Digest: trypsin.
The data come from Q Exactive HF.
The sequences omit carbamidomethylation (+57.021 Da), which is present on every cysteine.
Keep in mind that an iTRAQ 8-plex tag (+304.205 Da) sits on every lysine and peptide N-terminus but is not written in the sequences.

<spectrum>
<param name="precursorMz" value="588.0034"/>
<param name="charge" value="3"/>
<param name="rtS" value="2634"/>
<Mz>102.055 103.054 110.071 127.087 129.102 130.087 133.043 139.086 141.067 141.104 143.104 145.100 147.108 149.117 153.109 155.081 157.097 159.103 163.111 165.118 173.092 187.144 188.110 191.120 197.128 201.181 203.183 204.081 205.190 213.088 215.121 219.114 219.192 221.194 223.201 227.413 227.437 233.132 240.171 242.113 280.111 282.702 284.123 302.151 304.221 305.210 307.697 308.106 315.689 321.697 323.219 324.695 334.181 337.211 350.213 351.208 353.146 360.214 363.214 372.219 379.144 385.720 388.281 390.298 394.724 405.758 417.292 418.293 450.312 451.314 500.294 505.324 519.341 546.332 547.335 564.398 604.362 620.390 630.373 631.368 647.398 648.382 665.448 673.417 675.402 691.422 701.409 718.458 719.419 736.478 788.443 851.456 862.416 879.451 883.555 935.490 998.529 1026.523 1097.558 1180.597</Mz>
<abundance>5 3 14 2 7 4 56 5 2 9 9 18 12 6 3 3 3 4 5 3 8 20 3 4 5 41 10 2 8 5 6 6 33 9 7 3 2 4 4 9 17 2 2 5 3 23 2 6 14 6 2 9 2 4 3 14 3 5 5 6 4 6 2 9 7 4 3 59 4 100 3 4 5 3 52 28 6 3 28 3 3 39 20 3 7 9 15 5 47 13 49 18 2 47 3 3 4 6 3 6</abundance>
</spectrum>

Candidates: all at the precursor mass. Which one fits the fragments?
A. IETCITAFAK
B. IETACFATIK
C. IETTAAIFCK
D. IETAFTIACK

Which one? B, IETACFATIK.

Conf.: 0.99
Annotation: 451.314 y1+; 418.293 b1+; 133.043 immonium C(cam); 547.335 b2+; 719.419 b4+; 879.451 b5+; 648.382 b3+; 630.373 b3-H2O+; 564.398 y2+; 305.210 intact tag; 665.448 y3+; 851.456 a5+; 280.111 CF-CO internal; 701.409 b4-H2O+; 736.478 y4+; 390.298 a1+; 691.422 a4+; 173.092 TA internal; 1026.523 b6+; 1180.597 b8-H2O+; 219.114 FA internal; 308.106 CF internal; 718.458 y4-H2O+; 102.055 immonium E; 519.341 a2+; 620.390 a3+; 1097.558 b7+; 883.555 y5+; 155.081 TA-H2O internal; 282.702 y2++